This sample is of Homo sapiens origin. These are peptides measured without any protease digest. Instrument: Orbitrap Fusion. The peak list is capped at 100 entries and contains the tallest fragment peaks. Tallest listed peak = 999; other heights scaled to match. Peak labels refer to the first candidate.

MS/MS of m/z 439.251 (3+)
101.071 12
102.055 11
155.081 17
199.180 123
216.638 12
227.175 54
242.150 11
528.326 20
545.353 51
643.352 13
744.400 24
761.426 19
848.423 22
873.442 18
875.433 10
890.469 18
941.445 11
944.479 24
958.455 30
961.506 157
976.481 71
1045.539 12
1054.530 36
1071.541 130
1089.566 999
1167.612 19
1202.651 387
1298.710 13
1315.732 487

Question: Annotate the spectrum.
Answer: y4 545.353, y6 +TD 761.426, y7 +E 890.469, y8 +A 961.506, y9 +Q 1089.566, y10 +L 1202.651, b2 +LL 227.175, y4-NH3 528.326, y5-NH3 643.352, y6-NH3 744.400, y7-NH3 873.442, y8-NH3 944.479, b10-NH3 1167.612, a2 199.180, prec 1315.732, internal LQ 242.150, imm Q 101.071, imm E 102.055

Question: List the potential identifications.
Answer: LLQAETDRRTL 99%